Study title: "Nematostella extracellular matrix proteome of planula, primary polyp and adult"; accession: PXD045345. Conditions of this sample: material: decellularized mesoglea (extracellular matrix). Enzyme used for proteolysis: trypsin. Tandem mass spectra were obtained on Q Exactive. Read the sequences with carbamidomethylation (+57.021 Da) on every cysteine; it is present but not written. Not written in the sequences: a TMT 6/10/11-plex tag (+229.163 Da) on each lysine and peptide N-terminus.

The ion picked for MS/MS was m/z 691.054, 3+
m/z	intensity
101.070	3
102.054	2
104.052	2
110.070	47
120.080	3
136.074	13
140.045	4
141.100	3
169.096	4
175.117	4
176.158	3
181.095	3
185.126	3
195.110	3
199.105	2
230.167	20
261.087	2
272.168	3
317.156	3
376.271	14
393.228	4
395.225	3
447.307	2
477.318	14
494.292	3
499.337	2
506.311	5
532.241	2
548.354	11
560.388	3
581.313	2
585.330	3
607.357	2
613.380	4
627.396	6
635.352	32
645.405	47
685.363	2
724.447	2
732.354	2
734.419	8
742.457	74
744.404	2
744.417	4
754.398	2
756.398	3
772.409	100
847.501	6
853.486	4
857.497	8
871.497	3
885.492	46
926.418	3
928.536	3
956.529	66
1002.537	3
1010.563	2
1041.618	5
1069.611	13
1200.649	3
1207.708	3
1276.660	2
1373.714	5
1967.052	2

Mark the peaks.
- E immonium, 102.054
- M immonium, 104.052
- H immonium, 110.070
- Y immonium, 136.074
- internal-PA-CO, 141.100
- internal-PA, 169.096
- internal-LA, 185.126
- internal-PP, 195.110
- tag ion, 230.167
- internal-ME, 261.087
- y1, 376.271
- b1, 393.228
- y2, 477.318
- b2, 506.311
- y3, 548.354
- a3, 607.357
- y4-H2O, 627.396
- b3, 635.352
- y4, 645.405
- y5-H2O, 724.447
- y5, 742.457
- a4, 744.417
- b4-H2O, 754.398
- b4, 772.409
- y6-H2O, 853.486
- a5, 857.497
- y6, 871.497
- b5, 885.492
- a6, 928.536
- b6, 956.529
- y7, 1002.537
- a7, 1041.618
- b7, 1069.611
- b8, 1200.649

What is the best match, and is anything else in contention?
1. YLEHLAIMEPPATK (prob. 99%)

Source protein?
Zinc finger MYND domain-containing protein 10 (NEMVEDRAFT_v1g165958, A7S3C8), residues 323 to 336.